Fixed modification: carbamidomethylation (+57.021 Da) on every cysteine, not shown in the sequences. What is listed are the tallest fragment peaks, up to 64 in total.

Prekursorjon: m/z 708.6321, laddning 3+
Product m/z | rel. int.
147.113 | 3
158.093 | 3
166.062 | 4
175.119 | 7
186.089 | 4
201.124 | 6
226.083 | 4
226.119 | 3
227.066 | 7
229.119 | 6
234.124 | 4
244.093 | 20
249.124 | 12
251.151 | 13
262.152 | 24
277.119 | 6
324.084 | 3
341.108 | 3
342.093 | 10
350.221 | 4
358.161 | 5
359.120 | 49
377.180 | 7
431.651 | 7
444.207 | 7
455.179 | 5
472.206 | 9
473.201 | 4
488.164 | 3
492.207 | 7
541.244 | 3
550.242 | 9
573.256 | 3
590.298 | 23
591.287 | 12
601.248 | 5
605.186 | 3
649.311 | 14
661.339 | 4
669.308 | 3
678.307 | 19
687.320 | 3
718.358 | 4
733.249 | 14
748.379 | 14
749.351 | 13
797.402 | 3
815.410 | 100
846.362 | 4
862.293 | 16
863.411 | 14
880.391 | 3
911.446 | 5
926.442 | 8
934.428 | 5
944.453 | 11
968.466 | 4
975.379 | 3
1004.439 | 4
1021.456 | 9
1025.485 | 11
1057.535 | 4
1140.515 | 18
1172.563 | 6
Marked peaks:
y2 262.152
y6 678.307
b7 862.293
b6 733.249
b2 251.151
y7 749.351
y10 1021.456
b7++ 431.651
y4 492.207
y3 377.180
y1 175.119
y9 934.428
y8-NH3 846.362
y10-NH3 1004.439
b3 350.221
b8 975.379
y1-NH3 158.093
b5 605.186
y13-H2O++ 687.320
ID: IHVSDQELQSANASVDDSR + an iron(III) ion in place of three protons (+52.911 Da) (site open) [0.90]
Species: Homo sapiens

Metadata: The sample under study is from Homo sapiens. Sample conditions: time: 3 h; method: label-free. Digest: trypsin. Frag. method: HCD.